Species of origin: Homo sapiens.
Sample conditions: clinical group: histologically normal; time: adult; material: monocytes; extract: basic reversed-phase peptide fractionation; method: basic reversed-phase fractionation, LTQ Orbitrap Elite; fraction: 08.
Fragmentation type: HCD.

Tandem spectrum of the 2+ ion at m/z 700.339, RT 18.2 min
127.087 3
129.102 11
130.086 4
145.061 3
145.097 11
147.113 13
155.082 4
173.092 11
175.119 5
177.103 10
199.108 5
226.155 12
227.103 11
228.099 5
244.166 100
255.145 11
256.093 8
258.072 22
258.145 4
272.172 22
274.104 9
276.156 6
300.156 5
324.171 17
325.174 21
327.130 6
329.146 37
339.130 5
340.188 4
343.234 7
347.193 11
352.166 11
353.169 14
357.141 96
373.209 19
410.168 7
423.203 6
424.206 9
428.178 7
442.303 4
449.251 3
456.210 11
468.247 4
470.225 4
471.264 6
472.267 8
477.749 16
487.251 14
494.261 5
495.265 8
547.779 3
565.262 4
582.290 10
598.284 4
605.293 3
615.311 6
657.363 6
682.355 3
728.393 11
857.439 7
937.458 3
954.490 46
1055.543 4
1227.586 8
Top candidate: ATN(+0.98)GTPELQNPEK (0.99)
Mods: deamidation on N3; Bond coverage: 10 of 12
Explained peaks:
* 129.102 = y1-H2O
* 130.086 = y1-NH3
* 145.097 = a2
* 147.113 = y1
* 155.082 = b2-H2O
* 173.092 = b2
* 256.093 = internal TN(+0.98)G-H2O
* 258.145 = y2-H2O
* 274.104 = internal TN(+0.98)G
* 276.156 = y2
* 327.130 = b4-H2O
* 340.188 = internal PEL
* 373.209 = y3
* 428.178 = b5-H2O
* 468.247 = internal PELQ
* 470.225 = y4-NH3
* 477.749 = y8(2+)
* 487.251 = y4
* 547.779 = y10-H2O(2+)
* 582.290 = internal PELQN
* 598.284 = y5-NH3
* 605.293 = y11-H2O(2+)
* 615.311 = y5
* 728.393 = y6
* 857.439 = y7
* 937.458 = y8-NH3
* 954.490 = y8
* 1055.543 = y9
* 1227.586 = y11